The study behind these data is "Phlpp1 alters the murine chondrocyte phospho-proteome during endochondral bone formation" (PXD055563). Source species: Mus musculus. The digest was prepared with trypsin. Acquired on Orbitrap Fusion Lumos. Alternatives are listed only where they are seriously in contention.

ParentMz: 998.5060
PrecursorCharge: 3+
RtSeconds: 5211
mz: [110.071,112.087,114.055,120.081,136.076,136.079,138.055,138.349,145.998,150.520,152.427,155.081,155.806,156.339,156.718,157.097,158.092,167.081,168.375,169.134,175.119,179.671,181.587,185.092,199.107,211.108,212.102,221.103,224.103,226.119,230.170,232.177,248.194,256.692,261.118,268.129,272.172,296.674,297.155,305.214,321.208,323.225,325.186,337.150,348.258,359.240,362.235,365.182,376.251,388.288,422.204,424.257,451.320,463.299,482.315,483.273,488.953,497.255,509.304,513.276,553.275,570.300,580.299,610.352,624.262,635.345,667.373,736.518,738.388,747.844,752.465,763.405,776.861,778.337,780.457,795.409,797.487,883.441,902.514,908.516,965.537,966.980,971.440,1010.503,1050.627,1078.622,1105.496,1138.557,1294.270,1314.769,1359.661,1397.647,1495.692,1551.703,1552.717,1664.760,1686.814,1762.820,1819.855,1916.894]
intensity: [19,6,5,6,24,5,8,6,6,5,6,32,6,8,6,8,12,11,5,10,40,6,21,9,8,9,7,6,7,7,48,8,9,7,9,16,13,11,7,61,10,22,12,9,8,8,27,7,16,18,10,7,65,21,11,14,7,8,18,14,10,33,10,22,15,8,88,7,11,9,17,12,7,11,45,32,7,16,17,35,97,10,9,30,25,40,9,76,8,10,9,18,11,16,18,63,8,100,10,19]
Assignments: 175.119 [y1]; 272.172 [y2]; 513.276 [y5]; 570.300 [y6]; 738.388 [y8]; 795.409 [y9]; 1010.503 [y12]; 1138.557 [y13]; 1397.647 [y16]; 747.844 [y17++]; 1551.703 [y18]; 1664.760 [y19]; 362.235 [b1]; 509.304 [b2]; 610.352 [b3]; 667.373 [b4]; 780.457 [b5]; 908.516 [b6]; 965.537 [b7]; 1078.622 [b8]; 158.092 [y1-NH3]; 553.275 [y6-NH3]; 752.465 [a5]; 1050.627 [a8]; 155.081 [int(PG)]; 157.097 [int(PS-CO)]; 167.081 [int(PS-H2O)]; 185.092 [int(PS)]; 211.108 [int(PP(+15.99))]; 226.119 [int(GPA)]; 268.129 [int(GPP(+15.99))]; 325.186 [int(GLPG)]; 365.182 [int(PGPP(+15.99))]; 422.204 [int(PGPP(+15.99)G)]; 112.087 [imm. R-NH3]; 120.081 [imm. F]; 305.214 [whole tag]; 1552.717 [y18 M+1]
Leading candidate: (+304.21)-GFTGLQGLPGPP(+15.99)GPSGDQGASGPAGPSGPR
Confidence: moderate
Alternatives: (+304.21)-GFTGLQGLP(+15.99)GPPGPSGDQGASGPAGPSGPR (very low)
Localization is not certain.
Source protein: Collagen alpha-1(II) chain (Col2a1, P28481) | Protein positions: 1134-1163 | Protein's organism: Mus musculus | Measured neutral mass: 2992.496 Da